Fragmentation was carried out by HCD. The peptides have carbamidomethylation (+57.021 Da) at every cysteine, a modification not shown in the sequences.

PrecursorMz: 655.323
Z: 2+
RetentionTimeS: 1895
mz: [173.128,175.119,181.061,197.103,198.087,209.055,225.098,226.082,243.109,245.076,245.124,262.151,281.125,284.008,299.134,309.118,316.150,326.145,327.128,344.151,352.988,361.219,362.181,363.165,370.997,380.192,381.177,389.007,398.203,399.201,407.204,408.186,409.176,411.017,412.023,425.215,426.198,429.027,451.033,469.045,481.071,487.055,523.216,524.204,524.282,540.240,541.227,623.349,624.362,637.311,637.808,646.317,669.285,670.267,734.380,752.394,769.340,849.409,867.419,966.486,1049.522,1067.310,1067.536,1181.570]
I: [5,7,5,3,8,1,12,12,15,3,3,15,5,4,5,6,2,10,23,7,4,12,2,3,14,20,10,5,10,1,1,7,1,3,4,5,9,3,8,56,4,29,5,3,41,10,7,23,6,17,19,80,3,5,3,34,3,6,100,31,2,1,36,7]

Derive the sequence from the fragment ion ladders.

For the precursor at m/z 655.323 in charge state 2+, the neutral mass is 1308.631 Da.

Stepping through the y ions from the C-terminus, beginning from water plus a proton (19.018):
y1 175.119: +156.101 = R
y2 262.151: +87.032 = S
y3 361.219: +99.068 = V
y4 524.282: +163.063 = Y
y5 623.349: +99.067 = V
y6 752.394: +129.045 = E
y7 867.419: +115.025 = D
y8 966.486: +99.067 = V
y9 1067.536: +101.050 = T
y10 1181.570: +114.034 = N
From the last y ion up to MH+: 128.07 = Q

Matched to QNTVDEVYVSR, 1308.631 Da calc.

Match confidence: secure, 99%
What each peak is: {"y1 +R": 175.119, "y2 +S": 262.151, "y3 +V": 361.219, "y4 +Y": 524.282, "y5 +V": 623.349, "y6 +E": 752.394, "y7 +D": 867.419, "y8 +V": 966.486, "y9 +T": 1067.536, "y10 +N": 1181.570, "b2 +QN": 243.109, "y2-NH3": 245.124, "y6-H2O": 734.380, "y7-H2O": 849.409, "y9-H2O": 1049.522, "b2-H2O": 225.098, "b2-NH3": 226.082, "b3-H2O": 326.145, "b3-NH3": 327.128, "b4-H2O": 425.215, "b4-NH3": 426.198, "b5-H2O": 540.240, "b5-NH3": 541.227, "b6-H2O": 669.285, "b6-NH3": 670.267, "b7-NH3": 769.340, "precursor-H2O++": 646.317, "int DE": 245.076, "int TVD": 316.150}